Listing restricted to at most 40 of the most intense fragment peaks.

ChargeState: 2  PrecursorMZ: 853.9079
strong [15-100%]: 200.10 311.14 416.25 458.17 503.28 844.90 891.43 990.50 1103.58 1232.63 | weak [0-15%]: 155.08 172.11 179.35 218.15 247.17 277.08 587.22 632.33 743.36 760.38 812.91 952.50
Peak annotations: 218.15 y2 +AK | 416.25 y4 +PT | 503.28 y5 +S | 632.33 y6 +E | 760.38 y7 +Q | 891.43 y8 +M | 990.50 y9 +V | 1103.58 y10 +I | 1232.63 y11 +E | 200.10 b2 +QA | 743.36 y7-NH3 | 311.14 b4-NH3 | 458.17 b5-NH3 | 587.22 b6-NH3 | 172.11 a2 | 844.90 prec-H2O++ | 277.08 M(ox)E internal
Proposed peptide: QAAGM(ox)EIVMQESPTAK - almost certain, 99%
PTMs: oxidation on M5 | Molecular formula: C70H119N19O26S2 | Theoretical neutral mass: 1705.8015 Da | Error: -0.2 ppm | Protein: Protein FAM98A (LOC113505056, A0A7E5WRW4) | Protein positions: 129-144

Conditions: Species in the dataset: Spodoptera frugiperda and Trichoplusia ni. The protein sample was treated with trypsin for digestion. Fragment peaks have been charge-reduced to 1+ wherever their charge could be determined.